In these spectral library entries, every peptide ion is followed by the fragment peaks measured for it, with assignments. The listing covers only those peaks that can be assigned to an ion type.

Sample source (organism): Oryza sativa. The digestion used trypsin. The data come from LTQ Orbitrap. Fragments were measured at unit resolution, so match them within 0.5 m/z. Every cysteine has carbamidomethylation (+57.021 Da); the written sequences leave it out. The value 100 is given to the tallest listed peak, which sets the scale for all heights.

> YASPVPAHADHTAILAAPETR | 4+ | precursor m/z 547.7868
mz 207.1 abund 10 = a2
mz 235.0 abund 13 = b2
mz 251.7 abund 25 = y4++
mz 276.2 abund 7 = y2
mz 322.2 abund 6 = b3
mz 405.3 abund 5 = y3
mz 500.3 abund 7 = b5-H2O
mz 502.2 abund 94 = y4
mz 503.2 abund 6 = y4 M+1
mz 563.1 abund 8 = b17+++
mz 573.3 abund 29 = y5
mz 644.5 abund 32 = y6
mz 647.9 abund 7 = y12++
mz 651.0 abund 16 = b13-H2O++
mz 652.0 abund 100 = y19+++
mz 659.8 abund 7 = b13++
mz 668.3 abund 9 = b7-H2O
mz 707.5 abund 14 = b14-H2O++
mz 716.3 abund 20 = b14++
mz 757.3 abund 10 = y7
mz 764.0 abund 15 = b15-H2O++
mz 772.8 abund 11 = b15++
mz 799.6 abund 32 = b16-H2O++
mz 808.3 abund 25 = b16++
mz 843.9 abund 26 = b17++
Match confidence: very high

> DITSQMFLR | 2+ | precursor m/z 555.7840
mz 175.3 abund 10 = y1
mz 201.1 abund 33 = a2
mz 229.0 abund 19 = b2
mz 288.3 abund 11 = y2
mz 330.1 abund 19 = b3
mz 399.2 abund 11 = b4-H2O
mz 545.3 abund 14 = b5
mz 547.0 abund 47 = parent-H2O++
mz 566.4 abund 11 = y4
mz 694.4 abund 19 = y5
mz 781.4 abund 48 = y6
mz 823.2 abund 29 = b7
mz 882.5 abund 100 = y7
mz 936.4 abund 36 = b8
Match confidence: very high